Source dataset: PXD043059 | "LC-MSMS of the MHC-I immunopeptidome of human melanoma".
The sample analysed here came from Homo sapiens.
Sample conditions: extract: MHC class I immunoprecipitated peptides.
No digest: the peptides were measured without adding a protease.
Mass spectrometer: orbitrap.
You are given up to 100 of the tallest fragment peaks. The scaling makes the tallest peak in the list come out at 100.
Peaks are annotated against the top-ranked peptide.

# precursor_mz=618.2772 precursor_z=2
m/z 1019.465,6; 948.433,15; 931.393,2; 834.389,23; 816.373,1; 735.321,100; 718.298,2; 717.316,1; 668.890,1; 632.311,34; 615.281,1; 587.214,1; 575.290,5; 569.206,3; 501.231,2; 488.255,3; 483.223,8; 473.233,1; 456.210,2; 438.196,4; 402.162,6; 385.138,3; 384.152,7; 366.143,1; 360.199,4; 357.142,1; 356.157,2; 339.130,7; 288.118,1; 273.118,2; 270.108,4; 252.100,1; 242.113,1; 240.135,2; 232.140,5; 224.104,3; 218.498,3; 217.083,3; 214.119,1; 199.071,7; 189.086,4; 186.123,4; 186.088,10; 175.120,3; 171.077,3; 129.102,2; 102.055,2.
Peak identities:
- y_1 +R, 175.120
- y_2 +G, 232.140
- y_3 +Q, 360.199
- y_4 +Q, 488.255
- y_5 +S, 575.290
- y_6 +G, 632.311
- y_7 +C, 735.321
- y_8 +V, 834.389
- y_9 +N, 948.433
- y_10 +A, 1019.465
- b_2 +ES, 217.083
- b_3 +A, 288.118
- b_4 +N, 402.162
- b_5 +V, 501.231
- y_6-NH3, 615.281
- y_7-H2O, 717.316
- y_7-NH3, 718.298
- y_8-H2O, 816.373
- b_2-H2O, 199.071
- b_3-H2O, 270.108
- b_4-H2O, 384.152
- b_4-NH3, 385.138
- b_5-H2O, 483.223
- b_6-NH3, 587.214
- a_1, 102.055
- a_2, 189.086
- a_5, 473.233
- internal AN, 186.088
- internal NV-CO, 186.123
- internal NV, 214.119
- internal SAN, 273.118
Matches: {"ESANVCGSQQGR": "secure"}
Modifications: none | Calculated mass: 1234.5360 Da | Share of listed intensity explained: 88% | Bonds covered: 10 of 11 | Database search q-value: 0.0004 | Residues the ladder does not order: E1-S2